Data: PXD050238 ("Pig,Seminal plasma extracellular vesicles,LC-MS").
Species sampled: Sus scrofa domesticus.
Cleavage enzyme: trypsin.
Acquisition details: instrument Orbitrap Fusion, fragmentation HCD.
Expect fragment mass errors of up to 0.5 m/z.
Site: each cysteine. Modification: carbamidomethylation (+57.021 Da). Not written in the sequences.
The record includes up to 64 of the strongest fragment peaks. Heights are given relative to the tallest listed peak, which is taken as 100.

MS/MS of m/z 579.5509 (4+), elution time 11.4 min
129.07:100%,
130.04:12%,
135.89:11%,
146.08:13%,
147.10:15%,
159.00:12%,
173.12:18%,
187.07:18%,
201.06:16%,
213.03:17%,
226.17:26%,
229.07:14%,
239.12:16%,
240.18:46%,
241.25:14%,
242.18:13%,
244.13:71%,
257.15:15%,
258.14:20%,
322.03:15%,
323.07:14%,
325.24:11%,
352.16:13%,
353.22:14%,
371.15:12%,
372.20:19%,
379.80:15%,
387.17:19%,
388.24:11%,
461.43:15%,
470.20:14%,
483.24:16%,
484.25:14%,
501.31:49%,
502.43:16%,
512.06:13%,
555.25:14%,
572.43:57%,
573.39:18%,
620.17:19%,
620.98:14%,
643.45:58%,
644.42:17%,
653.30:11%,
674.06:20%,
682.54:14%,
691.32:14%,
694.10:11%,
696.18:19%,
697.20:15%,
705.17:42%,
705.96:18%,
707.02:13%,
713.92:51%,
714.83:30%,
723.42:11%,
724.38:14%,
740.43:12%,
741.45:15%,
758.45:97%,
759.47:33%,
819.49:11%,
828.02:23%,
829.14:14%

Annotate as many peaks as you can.
mz,ion
147.10,y(1)
244.13,y(2)
372.20,y(3)
501.31,y(4)
572.43,y(5)
643.45,y(6)
758.45,y(7)
257.15,b(2)
741.45,b(6)
226.17,y(2)-H2O
740.43,y(7)-H2O
239.12,b(2)-H2O
353.22,b(3)-NH3
713.92,b(12)-H2O²⁺
229.07,a(2)
129.07,y(1)-H2O or b(2)²⁺
483.24,y(4)-H2O or y(13)³⁺
502.43,y(4)+i
573.39,y(5)+i
644.42,y(6)+i
759.47,y(7)+i

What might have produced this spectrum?
QQIKENKEEETSIDAAEKPK
Certainty: almost certain